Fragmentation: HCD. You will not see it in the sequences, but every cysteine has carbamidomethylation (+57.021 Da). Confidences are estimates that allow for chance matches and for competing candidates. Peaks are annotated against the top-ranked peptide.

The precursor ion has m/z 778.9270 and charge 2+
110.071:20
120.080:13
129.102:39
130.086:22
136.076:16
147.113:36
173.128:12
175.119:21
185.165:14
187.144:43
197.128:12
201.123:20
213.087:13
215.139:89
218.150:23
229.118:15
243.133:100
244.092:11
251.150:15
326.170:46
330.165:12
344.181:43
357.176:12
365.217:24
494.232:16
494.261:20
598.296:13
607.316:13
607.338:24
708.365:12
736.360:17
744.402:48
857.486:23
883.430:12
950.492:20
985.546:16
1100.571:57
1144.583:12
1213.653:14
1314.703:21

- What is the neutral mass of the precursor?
  1555.839 Da, the result of (m/z minus 1.00728) times 2.

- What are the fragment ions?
  147.113: y1 +K | 218.150: y2 +A | 365.217: y3 +F | 494.261: y4 +E | 607.338: y5 +L | 744.402: y6 +H | 857.486: y7 +L | 985.546: y8 +Q | 1100.571: y9 +D | 1213.653: y10 +I | 1314.703: y11 +T | 243.133: b2 +LE | 344.181: b3 +T | 950.492: b8 | 129.102: y1-H2O | 130.086: y1-NH3 | 201.123: y2-NH3 | 326.170: b3-H2O | 215.139: a2 | 229.118: int(ID) | 244.092: int(DQ) | 251.150: int(LH) | 330.165: int(TID) | 357.176: int(IDQ) | 494.232: int(DQLH) | 110.071: immonium H | 120.080: immonium F

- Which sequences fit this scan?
  LETIDQLHLEFAK [fairly confident]

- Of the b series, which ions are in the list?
  b2, b3 and b8.